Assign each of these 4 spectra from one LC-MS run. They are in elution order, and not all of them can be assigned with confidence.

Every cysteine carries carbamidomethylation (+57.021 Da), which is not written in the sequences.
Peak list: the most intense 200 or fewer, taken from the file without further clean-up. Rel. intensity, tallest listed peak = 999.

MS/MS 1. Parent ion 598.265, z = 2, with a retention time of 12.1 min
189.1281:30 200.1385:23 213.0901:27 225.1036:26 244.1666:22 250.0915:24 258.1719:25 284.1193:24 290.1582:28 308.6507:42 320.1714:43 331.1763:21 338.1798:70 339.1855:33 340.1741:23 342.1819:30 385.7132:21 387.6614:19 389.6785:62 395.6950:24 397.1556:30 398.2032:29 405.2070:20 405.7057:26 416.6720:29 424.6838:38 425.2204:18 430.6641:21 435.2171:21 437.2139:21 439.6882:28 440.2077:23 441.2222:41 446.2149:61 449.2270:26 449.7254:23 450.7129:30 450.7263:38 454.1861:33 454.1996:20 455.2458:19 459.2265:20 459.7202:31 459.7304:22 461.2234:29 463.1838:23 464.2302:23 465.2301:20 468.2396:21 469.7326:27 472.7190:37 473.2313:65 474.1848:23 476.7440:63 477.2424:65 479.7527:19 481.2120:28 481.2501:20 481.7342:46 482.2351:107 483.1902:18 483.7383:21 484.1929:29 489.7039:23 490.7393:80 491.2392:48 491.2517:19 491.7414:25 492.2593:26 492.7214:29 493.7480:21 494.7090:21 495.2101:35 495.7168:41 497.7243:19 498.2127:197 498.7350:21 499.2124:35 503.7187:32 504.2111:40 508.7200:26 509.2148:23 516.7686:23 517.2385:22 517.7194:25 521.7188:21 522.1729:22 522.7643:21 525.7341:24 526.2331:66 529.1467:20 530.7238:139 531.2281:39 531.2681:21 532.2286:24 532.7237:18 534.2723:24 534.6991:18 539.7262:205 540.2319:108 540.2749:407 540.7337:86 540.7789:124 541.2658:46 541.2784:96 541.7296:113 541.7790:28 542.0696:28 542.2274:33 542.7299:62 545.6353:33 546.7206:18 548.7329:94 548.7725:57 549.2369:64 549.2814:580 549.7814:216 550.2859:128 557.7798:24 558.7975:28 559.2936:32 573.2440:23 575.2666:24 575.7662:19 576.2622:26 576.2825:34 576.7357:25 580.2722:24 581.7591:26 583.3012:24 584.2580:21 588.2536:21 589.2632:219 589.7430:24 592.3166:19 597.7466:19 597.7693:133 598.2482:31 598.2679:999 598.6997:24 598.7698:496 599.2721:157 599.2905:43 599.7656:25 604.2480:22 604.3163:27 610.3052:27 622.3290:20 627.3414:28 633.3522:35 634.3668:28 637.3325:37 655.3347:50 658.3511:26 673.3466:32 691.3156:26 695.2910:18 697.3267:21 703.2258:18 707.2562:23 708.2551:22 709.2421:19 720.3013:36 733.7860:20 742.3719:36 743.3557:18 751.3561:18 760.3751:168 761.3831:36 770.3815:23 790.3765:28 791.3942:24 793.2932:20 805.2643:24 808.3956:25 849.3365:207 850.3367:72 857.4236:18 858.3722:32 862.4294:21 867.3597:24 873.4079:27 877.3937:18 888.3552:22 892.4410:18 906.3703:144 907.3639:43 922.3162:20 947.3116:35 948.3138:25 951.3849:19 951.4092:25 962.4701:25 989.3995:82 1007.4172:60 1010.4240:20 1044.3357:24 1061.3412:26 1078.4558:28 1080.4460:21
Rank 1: LSHS[Phospho]SKGETAV (confidence 0.55); else LSHSS[Phospho]KGETAV (confidence 0.45)
Measured neutral mass: 1194.515 Da
Labelled peaks (best match):
ion	m/z
p++	598.2679
p-H3PO4++	549.2814
p++ iso1	598.7698
p-H2O++	589.2632
p-H3PO4++ iso1	549.7814
b10++	539.7262
y9++	498.2127
y8-H3PO4	760.3751
p++ iso2	599.2721
b8	906.3703
b10-H2O++	530.7238
p-H3PO4++ iso2	550.2859
y10++	541.7296
b10++ iso1	540.2319
b10++ iso2	540.7337
b9-H2O	989.3995
b10-H3PO4++	490.7393
b3	338.1798
b9	1007.4172
b10-H3PO4++ iso1	491.2392
b3-H2O	320.1714
b9++	504.2111
b10-H2O++ iso1	531.2281
y8-H3PO4 iso1	761.3831
b6	720.3013
b9-H2O++	495.2101
y10++ iso1	542.2274
b3 iso1	339.1855
y8	858.3722
y7-H2O	673.3466
b10	1078.4558
y9-H3PO4++	449.2270
b10-H3PO4++ iso2	491.7414
b8-H3PO4	808.3956
y9-H3PO4++ iso1	449.7254
b7-H3PO4++	340.1741
y9-NH3++	489.7039
b8-H2O	888.3552
b6-H3PO4	622.3290
y10-H2O++	532.7237

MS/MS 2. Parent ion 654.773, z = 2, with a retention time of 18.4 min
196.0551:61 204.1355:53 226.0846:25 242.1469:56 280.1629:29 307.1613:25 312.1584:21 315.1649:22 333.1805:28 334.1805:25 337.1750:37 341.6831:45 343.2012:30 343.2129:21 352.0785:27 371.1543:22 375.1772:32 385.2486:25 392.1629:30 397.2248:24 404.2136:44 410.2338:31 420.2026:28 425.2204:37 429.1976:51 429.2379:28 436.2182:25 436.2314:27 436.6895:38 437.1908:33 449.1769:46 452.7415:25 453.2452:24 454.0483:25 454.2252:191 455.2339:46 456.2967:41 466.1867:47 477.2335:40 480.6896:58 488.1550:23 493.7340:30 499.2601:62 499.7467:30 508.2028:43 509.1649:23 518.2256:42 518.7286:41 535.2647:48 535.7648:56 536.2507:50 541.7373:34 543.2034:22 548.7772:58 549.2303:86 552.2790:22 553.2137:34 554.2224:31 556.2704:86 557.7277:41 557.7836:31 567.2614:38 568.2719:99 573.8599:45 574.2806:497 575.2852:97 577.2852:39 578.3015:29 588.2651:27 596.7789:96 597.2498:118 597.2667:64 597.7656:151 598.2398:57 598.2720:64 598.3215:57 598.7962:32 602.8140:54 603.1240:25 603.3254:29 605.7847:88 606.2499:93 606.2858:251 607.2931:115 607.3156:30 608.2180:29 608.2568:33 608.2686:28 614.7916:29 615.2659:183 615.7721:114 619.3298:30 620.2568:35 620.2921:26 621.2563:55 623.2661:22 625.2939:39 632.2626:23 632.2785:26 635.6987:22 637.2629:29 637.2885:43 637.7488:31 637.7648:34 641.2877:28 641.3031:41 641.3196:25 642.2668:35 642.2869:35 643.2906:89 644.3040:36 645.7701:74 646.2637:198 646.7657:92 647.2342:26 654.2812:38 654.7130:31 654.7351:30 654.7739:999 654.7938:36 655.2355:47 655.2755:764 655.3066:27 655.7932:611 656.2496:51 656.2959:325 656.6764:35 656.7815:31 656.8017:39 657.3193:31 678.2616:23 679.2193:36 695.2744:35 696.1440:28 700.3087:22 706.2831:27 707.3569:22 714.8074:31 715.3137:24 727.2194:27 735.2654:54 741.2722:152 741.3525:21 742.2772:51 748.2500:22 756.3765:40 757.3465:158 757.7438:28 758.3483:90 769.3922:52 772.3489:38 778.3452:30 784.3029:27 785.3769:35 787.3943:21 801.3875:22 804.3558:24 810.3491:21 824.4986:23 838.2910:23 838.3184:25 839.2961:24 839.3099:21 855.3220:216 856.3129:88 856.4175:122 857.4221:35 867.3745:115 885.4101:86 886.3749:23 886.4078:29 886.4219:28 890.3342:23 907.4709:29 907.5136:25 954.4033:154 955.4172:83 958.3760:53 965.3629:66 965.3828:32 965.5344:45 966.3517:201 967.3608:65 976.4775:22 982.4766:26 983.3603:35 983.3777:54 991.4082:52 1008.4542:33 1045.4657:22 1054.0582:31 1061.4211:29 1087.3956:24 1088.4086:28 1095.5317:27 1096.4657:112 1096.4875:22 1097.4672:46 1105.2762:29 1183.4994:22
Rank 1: DPLQNS[Phospho]PGSEGK (confidence 0.99)
Measured neutral mass: 1307.531 Da
Labelled peaks:
ion	m/z
p++	654.7739
p++ iso1	655.2755
y6	574.2806
y8	855.3220
y9-NH3	966.3517
p-NH3++	646.2637
b4	454.2252
y8-H3PO4	757.3465
y7	741.2722
y10	1096.4657
b5	568.2719
y6 iso1	575.2852
p-NH3++ iso1	646.7657
y8-H3PO4 iso1	758.3483
y7-H3PO4	643.2906
p-H3PO4++	605.7847
y6-H2O	556.2704
y9-H3PO4	885.4101
p-H2O++	645.7701
y9-H2O	965.3629
y9-NH3 iso1	967.3608
y11++	597.2667
y9	983.3777
b6	735.2654
y2	204.1355
b9-H2O	958.3760
y7 iso1	742.2772
y10 iso1	1097.4672
b6-H3PO4	637.2885
y5	477.2335
y10-H3PO4++	499.7467
y9-H3PO4 iso1	886.4078
y4	420.2026
y3	333.1805
b10-NH3	1088.4086
y11-H2O++	588.2651
y11-H3PO4	1095.5317
b4-H2O	436.2182
y8-NH3 iso1	839.2961
b10-H2O	1087.3956
int PLQN	453.2452
y8-NH3	838.2910
int PGSE	371.1543
y3-H2O	315.1649

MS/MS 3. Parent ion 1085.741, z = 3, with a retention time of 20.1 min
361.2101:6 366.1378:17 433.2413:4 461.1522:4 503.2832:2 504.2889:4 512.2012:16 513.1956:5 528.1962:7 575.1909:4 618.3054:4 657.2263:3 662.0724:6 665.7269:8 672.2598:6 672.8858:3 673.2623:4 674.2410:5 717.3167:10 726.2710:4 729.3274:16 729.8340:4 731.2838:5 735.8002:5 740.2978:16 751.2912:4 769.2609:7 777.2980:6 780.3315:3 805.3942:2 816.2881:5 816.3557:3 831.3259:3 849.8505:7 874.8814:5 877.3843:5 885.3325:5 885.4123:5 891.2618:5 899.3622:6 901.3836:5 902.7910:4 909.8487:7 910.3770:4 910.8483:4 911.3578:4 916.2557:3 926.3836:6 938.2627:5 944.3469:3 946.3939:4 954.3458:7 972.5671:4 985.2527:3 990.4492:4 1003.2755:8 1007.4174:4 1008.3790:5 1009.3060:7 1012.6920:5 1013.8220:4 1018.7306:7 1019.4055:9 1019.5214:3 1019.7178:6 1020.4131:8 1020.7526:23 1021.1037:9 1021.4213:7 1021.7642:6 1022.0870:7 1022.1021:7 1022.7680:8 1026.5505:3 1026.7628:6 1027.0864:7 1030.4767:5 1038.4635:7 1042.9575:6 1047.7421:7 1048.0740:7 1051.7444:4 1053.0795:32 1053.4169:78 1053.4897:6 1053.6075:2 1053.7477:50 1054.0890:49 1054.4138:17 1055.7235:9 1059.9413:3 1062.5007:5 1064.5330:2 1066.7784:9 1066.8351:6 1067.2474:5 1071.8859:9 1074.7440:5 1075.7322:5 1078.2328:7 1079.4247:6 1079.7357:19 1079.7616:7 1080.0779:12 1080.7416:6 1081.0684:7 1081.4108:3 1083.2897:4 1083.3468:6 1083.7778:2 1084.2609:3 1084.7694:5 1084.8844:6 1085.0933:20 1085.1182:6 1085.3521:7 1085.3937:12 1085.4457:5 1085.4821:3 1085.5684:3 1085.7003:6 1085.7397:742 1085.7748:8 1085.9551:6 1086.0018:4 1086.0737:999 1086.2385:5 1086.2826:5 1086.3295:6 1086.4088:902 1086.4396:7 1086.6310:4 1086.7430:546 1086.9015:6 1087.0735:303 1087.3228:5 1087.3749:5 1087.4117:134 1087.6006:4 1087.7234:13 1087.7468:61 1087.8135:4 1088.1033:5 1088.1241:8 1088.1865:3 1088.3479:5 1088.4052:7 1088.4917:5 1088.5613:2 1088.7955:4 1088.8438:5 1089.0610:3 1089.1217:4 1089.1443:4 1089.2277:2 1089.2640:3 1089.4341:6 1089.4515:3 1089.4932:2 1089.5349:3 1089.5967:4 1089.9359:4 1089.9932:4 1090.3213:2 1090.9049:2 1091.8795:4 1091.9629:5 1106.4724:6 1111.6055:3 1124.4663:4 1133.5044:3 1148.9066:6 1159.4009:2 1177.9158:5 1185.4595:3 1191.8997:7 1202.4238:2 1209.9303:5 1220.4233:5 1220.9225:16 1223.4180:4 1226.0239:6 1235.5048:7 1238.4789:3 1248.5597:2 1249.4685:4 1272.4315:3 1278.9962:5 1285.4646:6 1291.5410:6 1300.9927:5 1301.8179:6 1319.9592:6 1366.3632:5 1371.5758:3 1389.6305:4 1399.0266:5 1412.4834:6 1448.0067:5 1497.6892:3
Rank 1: no confident match
Measured neutral mass: 3254.201 Da

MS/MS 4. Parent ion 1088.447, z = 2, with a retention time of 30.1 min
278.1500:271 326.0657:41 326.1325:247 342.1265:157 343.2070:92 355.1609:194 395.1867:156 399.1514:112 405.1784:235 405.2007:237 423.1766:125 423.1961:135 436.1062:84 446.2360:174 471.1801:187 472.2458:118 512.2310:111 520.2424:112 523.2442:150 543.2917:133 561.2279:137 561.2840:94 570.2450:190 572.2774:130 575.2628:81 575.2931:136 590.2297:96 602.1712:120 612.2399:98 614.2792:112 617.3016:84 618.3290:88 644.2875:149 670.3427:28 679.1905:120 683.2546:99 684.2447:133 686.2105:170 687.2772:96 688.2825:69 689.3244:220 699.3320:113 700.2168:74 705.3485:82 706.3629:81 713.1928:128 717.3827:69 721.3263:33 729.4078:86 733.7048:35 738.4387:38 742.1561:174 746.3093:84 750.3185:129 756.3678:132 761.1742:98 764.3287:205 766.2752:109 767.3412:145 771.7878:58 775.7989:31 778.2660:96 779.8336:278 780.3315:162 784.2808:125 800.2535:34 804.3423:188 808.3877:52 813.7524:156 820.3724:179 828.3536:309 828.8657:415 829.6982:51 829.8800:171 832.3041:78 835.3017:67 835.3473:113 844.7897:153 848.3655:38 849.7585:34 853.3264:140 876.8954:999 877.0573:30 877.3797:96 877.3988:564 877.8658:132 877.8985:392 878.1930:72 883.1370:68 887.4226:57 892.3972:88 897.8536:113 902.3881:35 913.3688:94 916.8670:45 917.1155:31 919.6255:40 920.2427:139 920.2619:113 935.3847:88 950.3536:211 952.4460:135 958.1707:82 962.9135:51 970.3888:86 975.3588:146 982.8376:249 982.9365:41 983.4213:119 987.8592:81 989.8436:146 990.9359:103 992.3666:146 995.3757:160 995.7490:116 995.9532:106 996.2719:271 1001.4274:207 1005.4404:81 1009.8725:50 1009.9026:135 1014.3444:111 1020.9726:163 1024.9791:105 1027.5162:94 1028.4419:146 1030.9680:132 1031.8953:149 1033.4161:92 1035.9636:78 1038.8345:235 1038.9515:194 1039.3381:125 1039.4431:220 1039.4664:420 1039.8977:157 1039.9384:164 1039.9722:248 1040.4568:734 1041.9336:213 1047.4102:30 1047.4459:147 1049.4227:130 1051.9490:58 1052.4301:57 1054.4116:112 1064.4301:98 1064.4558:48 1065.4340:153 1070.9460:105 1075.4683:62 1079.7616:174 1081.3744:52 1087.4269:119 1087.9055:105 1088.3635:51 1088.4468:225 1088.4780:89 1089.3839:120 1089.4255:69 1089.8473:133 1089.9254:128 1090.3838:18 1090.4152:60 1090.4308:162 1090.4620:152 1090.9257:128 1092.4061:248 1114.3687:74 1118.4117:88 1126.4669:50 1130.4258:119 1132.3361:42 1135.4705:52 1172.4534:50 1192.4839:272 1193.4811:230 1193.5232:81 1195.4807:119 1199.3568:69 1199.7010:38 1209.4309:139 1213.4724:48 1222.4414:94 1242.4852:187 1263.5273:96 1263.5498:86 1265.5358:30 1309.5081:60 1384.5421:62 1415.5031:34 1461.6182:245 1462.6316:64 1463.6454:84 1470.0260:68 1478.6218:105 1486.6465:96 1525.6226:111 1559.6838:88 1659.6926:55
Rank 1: [Acetyl]-AET[Phospho]PPPPTAGAESCSEEPAR (confidence 0.90)
Measured neutral mass: 2174.879 Da
Labelled peaks:
ion	m/z
y17++	876.8954
y17++ iso1	877.3988
p-H3PO4++	1039.4664
y17++ iso2	877.8985
y16++	828.3536
y15++	779.8336
y11	1192.4839
p-H3PO4++ iso1	1039.9722
b3-H3PO4	326.1325
y14	1461.6182
y11 iso1	1193.4811
p++	1088.4468
y15++ iso1	780.3315
b4-H3PO4	423.1766
y4	472.2458
b5-H3PO4	520.2424
y9	1064.4301
y12	1263.5273
b8	913.3688
y3	343.2070
y8	935.3847
y14 iso2	1463.6454
y14 iso1	1462.6316
y10	1135.4705
y19-H3PO4++	982.9365
y7	848.3655
y9-NH3	1047.4102

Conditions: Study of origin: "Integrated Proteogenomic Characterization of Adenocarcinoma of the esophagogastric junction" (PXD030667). The sample analysed here came from Homo sapiens. Proteogenomic study of adenocarcinoma of the esophagogastric junction (AEG), profiling the proteome and phosphoproteome of tumor tissues and paired normal adjacent tissues from 103 untreated patients. Tumor versus normal differences and proteomic subtypes of tumors were examined. Digestion of the proteins employed trypsin. Instrument used: autoflex.